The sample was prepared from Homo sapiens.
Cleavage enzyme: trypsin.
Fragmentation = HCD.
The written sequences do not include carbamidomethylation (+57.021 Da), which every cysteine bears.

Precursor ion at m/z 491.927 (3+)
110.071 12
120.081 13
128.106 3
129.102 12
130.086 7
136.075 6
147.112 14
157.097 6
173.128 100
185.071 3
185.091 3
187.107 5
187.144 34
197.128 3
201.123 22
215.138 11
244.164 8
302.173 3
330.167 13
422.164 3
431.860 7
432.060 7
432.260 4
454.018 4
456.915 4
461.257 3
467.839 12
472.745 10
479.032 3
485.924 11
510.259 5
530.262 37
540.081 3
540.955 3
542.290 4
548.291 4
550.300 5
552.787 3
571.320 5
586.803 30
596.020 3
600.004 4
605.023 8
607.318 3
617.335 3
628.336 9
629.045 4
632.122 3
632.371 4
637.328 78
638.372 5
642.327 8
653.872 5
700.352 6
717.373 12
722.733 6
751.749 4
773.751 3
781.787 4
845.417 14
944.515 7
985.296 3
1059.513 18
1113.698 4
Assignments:
147.112,y1 +K
717.373,y6
845.417,y7 +Q
472.745,y8 2+ +V
1059.513,y9 +D
530.262,y9 2+
586.803,y10 2+ +L
637.328,y11 2+ +T
201.123,b2 +SL
302.173,b3 +T
550.300,b10 2+
607.318,b11 2+ +N
129.102,y1-H2O
130.086,y1-NH3
642.327,y5-H2O
173.128,a2
485.924,parent-H2O 3+
187.144,int. LT-CO
197.128,int. LT-H2O
215.138,int. LT
330.167,int. TLD
Peptide matches:
1. SLTLDVQGRENNK 0.99
Mods: none
Chemical formula: C60H104N20O23
Theoretical neutral mass: 1472.7583 Da
Intensity explained: 67%
Observed mass: 1472.759 Da